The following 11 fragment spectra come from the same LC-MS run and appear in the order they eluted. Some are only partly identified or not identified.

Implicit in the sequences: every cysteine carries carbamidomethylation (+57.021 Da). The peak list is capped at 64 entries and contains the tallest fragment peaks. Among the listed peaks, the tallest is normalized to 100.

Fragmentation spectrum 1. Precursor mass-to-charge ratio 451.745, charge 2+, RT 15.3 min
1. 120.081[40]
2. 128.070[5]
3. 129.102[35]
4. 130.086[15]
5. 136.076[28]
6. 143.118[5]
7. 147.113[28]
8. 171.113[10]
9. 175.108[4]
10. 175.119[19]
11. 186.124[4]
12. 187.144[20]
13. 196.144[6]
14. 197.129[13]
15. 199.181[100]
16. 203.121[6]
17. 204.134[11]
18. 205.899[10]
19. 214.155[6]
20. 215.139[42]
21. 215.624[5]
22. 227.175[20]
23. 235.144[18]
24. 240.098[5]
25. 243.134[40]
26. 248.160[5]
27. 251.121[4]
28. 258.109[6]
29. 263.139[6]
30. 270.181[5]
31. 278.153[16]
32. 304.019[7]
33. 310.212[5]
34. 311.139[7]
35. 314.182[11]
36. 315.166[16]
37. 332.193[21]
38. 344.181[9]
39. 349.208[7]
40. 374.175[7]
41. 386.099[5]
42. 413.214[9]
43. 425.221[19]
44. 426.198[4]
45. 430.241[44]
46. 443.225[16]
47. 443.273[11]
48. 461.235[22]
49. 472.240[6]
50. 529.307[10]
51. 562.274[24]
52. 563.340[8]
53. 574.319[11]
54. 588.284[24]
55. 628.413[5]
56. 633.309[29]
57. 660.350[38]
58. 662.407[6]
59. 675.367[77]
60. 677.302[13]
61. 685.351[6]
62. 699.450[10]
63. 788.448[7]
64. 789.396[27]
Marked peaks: 175.119 = y(1) +R, 430.241 = y(4) +PAS, 215.624 = y(4) 2+, 529.307 = y(5) +V, 660.350 = y(6) +M, 789.396 = y(7) +E, 243.134 = b(2) +LE, 374.175 = b(3) +M, 413.214 = y(4)-NH3, 215.139 = a(2), 443.225 = precursor-NH3 2+
Rank 1: LEMVPASR (0.80)

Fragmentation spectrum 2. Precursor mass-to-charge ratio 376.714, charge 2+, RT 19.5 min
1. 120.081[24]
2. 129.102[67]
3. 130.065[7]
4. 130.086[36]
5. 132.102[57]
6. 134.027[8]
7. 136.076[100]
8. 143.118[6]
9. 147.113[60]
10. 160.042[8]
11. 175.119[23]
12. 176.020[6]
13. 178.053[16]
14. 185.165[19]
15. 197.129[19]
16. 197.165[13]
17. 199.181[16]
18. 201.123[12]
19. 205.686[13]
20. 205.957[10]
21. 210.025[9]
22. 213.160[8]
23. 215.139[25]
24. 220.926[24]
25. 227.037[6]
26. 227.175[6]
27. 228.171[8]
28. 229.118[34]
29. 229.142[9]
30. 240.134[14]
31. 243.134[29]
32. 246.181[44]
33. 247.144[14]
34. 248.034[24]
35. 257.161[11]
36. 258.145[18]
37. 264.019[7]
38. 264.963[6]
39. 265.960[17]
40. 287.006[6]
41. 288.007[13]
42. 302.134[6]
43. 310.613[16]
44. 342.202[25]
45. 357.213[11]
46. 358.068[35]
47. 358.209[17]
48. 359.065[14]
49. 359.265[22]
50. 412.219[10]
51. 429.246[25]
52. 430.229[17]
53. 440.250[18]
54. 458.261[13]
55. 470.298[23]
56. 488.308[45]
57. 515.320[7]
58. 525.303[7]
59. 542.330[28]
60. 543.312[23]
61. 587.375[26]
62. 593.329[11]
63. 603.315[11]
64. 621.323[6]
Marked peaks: 132.102 = y(1) +L, 215.139 = b(2) +LT, 357.213 = b(4) +AA, 458.261 = b(5) +T, 621.323 = b(6) +Y, 197.129 = b(2)-H2O, 440.250 = b(5)-H2O, 603.315 = b(6)-H2O, 593.329 = a(6), 136.076 = immonium Y
Rank 1: LTAATYL (0.90)
PTMs: none; Intensity explained: 21%; Peptide ends: one end was not made by the enzyme

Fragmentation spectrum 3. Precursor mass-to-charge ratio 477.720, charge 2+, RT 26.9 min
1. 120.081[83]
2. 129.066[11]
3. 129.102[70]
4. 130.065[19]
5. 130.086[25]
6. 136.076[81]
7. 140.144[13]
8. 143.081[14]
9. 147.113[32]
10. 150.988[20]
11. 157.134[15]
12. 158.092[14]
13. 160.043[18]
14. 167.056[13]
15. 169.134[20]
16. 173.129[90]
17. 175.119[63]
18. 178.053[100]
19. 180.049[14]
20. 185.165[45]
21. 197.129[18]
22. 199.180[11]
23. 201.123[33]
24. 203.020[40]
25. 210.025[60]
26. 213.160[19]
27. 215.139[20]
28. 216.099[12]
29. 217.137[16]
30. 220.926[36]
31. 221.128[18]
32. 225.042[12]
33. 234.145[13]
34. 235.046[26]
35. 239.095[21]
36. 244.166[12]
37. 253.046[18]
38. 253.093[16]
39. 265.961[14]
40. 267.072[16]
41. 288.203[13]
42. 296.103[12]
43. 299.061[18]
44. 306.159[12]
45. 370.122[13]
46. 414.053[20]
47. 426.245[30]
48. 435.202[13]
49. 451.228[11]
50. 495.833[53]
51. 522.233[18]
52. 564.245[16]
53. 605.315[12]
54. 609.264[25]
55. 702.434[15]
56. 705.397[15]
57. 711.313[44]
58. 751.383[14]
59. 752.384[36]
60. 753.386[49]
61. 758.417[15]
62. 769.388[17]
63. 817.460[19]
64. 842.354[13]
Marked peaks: 175.119 = y(1) +R, 306.159 = y(2) +M, 435.202 = y(3) +E, 564.245 = y(4) +E, 711.313 = y(5) +F, 158.092 = y(1)-NH3, 120.081 = immonium F
Rank 1: KDFEEMR (0.90)
PTMs: none; Intensity explained: 14%; Peptide ends: one end was not made by the enzyme

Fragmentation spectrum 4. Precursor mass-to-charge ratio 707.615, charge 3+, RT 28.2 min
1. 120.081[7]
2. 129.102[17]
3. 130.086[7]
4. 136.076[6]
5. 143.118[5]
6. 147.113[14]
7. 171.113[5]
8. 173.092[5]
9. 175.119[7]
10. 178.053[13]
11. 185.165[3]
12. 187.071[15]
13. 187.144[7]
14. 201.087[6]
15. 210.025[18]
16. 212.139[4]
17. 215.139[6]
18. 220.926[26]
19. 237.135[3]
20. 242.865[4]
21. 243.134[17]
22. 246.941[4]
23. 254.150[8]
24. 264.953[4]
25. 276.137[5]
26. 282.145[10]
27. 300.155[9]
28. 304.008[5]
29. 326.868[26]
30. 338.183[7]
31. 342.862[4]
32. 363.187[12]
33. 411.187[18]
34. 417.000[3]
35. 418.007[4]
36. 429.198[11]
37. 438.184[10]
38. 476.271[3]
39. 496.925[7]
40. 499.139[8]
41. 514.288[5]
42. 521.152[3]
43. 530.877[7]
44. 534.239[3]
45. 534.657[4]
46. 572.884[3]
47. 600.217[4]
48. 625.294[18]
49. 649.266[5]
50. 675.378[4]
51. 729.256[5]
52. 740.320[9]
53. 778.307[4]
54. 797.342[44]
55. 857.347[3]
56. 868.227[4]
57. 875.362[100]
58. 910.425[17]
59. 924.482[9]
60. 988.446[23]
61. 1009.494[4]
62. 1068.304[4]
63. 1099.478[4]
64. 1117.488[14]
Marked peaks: 175.119 = y(1) +R, 338.183 = y(2) +Y, 625.294 = y(5) +GTE, 740.320 = y(6) +D, 797.342 = y(7) +G, 910.425 = y(8) +L, 1009.494 = y(9) +V, 136.076 = immonium Y
Rank 1: AGETQEDQEAVLGDGTEYR + an iron(III) ion in place of three protons (+52.911 Da) (site open) (0.40)

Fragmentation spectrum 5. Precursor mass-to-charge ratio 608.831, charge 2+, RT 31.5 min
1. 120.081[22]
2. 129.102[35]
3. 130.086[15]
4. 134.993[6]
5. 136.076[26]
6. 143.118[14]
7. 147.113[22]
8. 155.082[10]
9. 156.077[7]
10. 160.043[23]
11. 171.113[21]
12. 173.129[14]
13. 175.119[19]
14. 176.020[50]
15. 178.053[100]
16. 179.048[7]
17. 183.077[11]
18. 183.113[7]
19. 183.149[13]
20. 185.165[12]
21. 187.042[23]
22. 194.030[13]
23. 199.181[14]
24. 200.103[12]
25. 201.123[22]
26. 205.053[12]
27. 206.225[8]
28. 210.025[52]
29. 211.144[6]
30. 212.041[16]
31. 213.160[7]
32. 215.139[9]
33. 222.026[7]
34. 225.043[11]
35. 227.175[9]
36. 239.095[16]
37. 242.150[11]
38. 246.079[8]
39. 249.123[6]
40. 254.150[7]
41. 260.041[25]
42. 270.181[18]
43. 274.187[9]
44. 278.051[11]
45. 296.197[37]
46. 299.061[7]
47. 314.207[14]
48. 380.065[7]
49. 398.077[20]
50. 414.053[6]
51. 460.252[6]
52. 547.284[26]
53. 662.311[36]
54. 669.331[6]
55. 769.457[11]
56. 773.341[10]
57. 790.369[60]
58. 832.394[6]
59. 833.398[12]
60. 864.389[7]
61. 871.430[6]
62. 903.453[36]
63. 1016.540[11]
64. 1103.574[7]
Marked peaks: 175.119 = y(1) +R, 274.187 = y(2) +V, 460.252 = y(4) +GE, 547.284 = y(5) +S, 662.311 = y(6) +D, 790.369 = y(7) +Q, 903.453 = y(8) +L, 1016.540 = y(9) +L, 1103.574 = y(10) +S, 201.123 = b(2) +LS, 314.207 = b(3) +L, 773.341 = y(7)-NH3, 183.113 = b(2)-H2O, 296.197 = b(3)-H2O, 173.129 = a(2)
Rank 1: LSLLQDSGEVR (0.99)
PTMs: none; Intensity explained: 29%; Peptide ends: one end was not made by the enzyme

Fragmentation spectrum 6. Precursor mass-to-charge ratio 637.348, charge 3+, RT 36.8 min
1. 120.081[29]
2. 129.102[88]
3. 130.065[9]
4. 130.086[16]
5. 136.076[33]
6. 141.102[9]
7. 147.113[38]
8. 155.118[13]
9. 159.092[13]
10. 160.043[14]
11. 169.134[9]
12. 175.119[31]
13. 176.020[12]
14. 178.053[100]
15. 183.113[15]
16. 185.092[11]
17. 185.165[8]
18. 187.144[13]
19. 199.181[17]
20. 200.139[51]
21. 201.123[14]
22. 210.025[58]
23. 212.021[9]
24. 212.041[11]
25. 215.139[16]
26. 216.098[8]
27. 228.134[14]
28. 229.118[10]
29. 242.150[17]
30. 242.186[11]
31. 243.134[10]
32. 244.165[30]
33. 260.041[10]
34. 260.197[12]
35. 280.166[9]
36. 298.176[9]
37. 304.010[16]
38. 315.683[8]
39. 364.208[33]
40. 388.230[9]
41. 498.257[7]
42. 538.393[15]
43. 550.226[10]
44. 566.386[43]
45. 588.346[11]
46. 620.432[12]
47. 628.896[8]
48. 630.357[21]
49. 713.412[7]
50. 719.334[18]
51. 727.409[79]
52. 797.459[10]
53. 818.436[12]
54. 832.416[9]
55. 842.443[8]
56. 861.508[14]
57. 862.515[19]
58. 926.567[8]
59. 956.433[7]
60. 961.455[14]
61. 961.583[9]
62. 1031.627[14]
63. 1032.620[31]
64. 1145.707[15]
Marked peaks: 175.119 = y(1) +R, 630.357 = y(6), 315.683 = y(6) 2+, 727.409 = y(7) +P, 364.208 = y(7) 2+, 842.443 = y(8) +D, 228.134 = b(2) +NL, 200.139 = a(2)
Rank 1: NLPSLAKQGASDPPTVASR with an M+1 precursor (0.70)

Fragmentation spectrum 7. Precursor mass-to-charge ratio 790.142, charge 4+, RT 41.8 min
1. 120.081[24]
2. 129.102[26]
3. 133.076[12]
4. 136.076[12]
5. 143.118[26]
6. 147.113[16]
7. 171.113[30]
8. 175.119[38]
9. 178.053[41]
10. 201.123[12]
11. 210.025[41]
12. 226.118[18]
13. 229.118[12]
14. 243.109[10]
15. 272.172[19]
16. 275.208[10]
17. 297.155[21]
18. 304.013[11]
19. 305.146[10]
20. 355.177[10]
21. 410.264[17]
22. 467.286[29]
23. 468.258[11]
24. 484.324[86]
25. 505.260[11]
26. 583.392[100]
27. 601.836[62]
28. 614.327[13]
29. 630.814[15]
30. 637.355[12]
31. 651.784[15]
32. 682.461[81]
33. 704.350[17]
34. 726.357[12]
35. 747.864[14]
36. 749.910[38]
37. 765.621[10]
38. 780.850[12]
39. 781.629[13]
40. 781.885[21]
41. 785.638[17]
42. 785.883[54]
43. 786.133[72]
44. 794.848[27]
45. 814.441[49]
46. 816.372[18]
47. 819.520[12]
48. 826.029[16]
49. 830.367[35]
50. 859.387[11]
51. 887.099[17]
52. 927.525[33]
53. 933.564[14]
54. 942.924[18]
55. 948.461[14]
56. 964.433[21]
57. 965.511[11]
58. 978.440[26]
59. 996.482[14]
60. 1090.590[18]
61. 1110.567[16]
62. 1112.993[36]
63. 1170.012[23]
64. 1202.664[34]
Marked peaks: 175.119 = y(1) +R, 484.324 = y(4) +PVL, 583.392 = y(5) +V, 682.461 = y(6) +V, 819.520 = y(7) +H, 410.264 = y(7) 2+, 933.564 = y(8) +N, 467.286 = y(8) 2+, 1202.664 = y(11) +PGD, 601.836 = y(11) 2+, 637.355 = y(12) 2+ +A, 749.910 = y(14) 2+ +PQ, 887.099 = y(26) 3+, 948.461 = y(28) 3+ +PS, 996.482 = y(30) 3+ +SG, 171.113 = b(2) +VA, 297.155 = b(4)-H2O, 143.118 = a(2), 785.638 = precursor-H2O 4+, 785.883 = precursor-NH3 4+, 201.123 = int IS, 226.118 = int PQ, 786.133 = precursor-NH3 4+ 13C
Rank 1: VASGPSPGEGISPQSAQAPQAPGDNHVVPVLR with a potassium ion in place of a proton (+37.956 Da); the site is not settled (0.40)

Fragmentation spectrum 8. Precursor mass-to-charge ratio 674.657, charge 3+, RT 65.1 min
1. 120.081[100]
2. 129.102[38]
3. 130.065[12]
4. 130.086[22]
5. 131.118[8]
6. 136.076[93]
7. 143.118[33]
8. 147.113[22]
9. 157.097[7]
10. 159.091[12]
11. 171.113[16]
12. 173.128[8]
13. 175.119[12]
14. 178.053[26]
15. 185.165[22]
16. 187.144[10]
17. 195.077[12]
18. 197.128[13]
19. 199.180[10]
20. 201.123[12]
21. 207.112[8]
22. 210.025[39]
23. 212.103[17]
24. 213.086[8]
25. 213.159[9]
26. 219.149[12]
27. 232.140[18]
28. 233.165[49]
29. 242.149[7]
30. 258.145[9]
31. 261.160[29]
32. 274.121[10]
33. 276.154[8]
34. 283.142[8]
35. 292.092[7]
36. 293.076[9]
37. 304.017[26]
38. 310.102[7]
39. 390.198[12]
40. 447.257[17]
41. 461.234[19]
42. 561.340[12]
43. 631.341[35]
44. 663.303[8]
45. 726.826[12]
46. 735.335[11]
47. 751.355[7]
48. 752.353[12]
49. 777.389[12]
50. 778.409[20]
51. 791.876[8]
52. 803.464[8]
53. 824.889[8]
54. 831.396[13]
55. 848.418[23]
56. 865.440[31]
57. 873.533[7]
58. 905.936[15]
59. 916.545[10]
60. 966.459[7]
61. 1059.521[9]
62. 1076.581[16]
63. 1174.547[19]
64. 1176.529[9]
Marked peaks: nothing assigned
Rank 1: unidentified

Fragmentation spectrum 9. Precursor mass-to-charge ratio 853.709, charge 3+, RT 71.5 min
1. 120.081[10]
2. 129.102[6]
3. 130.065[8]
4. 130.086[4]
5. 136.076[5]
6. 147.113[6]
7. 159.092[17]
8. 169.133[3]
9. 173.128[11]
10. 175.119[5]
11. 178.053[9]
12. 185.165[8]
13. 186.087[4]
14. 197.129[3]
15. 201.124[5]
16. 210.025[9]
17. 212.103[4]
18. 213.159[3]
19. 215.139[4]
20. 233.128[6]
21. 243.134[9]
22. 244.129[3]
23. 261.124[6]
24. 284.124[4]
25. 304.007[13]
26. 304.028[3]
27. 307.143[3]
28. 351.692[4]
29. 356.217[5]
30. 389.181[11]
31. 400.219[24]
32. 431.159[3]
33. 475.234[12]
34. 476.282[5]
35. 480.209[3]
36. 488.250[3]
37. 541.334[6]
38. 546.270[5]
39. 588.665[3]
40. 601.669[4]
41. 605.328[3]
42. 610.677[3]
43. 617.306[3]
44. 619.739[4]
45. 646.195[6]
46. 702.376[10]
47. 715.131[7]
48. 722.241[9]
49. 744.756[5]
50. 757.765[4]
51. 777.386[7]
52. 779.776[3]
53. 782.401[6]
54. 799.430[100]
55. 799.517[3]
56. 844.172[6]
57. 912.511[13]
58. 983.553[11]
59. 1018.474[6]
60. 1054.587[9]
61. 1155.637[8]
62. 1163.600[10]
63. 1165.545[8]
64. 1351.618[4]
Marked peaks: 175.119 = y(1) +R, 476.282 = y(4) +SLT, 605.328 = y(5) +E, 702.376 = y(6) +P, 351.692 = y(6) 2+, 799.430 = y(7) +P, 400.219 = y(7) 2+, 912.511 = y(8) +I, 983.553 = y(9) +A, 1054.587 = y(10) +A, 1155.637 = y(11) +T, 186.087 = b(2) +AN, 715.131 = b(6), 844.172 = b(7) +E, 782.401 = y(7)-NH3, 173.128 = int SL-CO, 197.129 = int LT-H2O, 201.124 = int SL, 215.139 = int LT, 244.129 = int TAA, 120.081 = immonium F
Rank 1: ANCSDNEFTQALTAAIPPESLTR with an iron(III) ion in place of three protons (+52.911 Da); the site is not settled (0.90)

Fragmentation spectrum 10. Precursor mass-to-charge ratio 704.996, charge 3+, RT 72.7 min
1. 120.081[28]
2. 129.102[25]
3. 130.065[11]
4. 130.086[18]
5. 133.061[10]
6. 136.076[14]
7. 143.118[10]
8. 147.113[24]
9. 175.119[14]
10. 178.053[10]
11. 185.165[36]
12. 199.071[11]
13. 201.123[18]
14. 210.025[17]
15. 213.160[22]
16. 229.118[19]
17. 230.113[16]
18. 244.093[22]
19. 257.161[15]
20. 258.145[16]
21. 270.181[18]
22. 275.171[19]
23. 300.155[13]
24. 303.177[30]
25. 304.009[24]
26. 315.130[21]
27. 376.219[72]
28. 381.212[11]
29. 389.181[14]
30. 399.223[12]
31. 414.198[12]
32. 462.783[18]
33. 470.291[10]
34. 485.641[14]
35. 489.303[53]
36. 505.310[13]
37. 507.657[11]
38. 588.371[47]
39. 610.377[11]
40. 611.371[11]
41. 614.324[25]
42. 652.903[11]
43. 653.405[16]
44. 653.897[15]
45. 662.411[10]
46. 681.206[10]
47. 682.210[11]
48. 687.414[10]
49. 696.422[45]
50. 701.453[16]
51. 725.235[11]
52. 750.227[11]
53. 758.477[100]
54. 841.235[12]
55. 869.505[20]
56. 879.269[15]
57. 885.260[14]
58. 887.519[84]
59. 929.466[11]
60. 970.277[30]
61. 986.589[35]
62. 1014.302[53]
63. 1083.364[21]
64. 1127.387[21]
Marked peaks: 147.113 = y(1) +K, 275.171 = y(2) +Q, 376.219 = y(3) +T, 489.303 = y(4) +L, 588.371 = y(5) +V, 701.453 = y(6) +L, 758.477 = y(7) +G, 887.519 = y(8) +E, 986.589 = y(9) +V, 725.235 = b(7), 885.260 = b(8) +C, 1014.302 = b(9) +E, 1127.387 = b(10) +L, 129.102 = y(1)-H2O, 130.086 = y(1)-NH3, 257.161 = y(2)-H2O, 258.145 = y(2)-NH3, 869.505 = y(8)-H2O, 143.118 = a(2), 185.165 = int LV-CO, 201.123 = int VE-CO, 213.160 = int LV, 229.118 = int VE, 230.113 = int TQ, 270.181 = int GLV, 300.155 = int EGL, 399.223 = int LVEG
Rank 1: LGGTIDDCELVEGLVLTQK and an iron(III) ion in place of three protons (+52.911 Da), position not fixed by the fragments (0.90)

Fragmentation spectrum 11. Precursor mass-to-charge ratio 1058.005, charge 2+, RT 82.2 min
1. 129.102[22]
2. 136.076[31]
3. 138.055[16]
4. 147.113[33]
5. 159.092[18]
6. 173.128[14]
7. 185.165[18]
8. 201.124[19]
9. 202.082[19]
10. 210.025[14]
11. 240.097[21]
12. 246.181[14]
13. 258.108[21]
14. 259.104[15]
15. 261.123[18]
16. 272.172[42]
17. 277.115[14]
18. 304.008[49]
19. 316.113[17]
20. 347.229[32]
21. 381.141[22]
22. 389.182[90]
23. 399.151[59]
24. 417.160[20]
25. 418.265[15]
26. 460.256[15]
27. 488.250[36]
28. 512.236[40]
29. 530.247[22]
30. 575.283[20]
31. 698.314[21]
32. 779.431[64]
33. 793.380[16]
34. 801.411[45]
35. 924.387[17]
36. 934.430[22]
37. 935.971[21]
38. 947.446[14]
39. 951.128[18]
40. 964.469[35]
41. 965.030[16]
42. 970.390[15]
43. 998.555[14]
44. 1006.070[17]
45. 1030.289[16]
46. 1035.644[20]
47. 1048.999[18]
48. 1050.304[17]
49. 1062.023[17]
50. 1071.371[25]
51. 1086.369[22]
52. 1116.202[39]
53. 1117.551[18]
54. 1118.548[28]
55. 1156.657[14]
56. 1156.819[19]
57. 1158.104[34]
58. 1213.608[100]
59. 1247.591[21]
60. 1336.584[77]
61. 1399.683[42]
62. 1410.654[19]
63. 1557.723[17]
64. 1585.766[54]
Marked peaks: 147.113 = y(1) +K, 246.181 = y(2) +V, 347.229 = y(3) +T, 418.265 = y(4) +A, 779.431 = y(7) +PTY, 1213.608 = y(11), 1399.683 = y(12) +W, 1585.766 = y(13) +W, 793.380 = y(13) 2+, 935.971 = y(16) 2+ +ATI, 316.113 = b(3) +EDA, 417.160 = b(4) +T, 530.247 = b(5) +I, 1336.584 = b(11), 129.102 = y(1)-H2O, 399.151 = b(4)-H2O, 512.236 = b(5)-H2O, 698.314 = b(6)-H2O, 1048.999 = precursor-H2O 2+, 173.128 = int LS-CO, 201.124 = int LS, 136.076 = immonium Y, 159.092 = immonium W
Rank 1: EDATIWWPLSDPTYATVK with a sodium ion in place of a proton (+21.982 Da); the site is not settled (0.90)

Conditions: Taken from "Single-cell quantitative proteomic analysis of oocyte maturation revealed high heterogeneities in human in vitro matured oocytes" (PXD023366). The sample originates from Homo sapiens. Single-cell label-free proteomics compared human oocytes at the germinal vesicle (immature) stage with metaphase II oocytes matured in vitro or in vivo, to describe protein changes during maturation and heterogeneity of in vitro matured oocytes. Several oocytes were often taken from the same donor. Sample conditions: material: oocyte (single cell); time: metaphase II; treatment: in vitro maturation. Digestion protease: trypsin. Instrument = Q Exactive HF; fragmentation = HCD.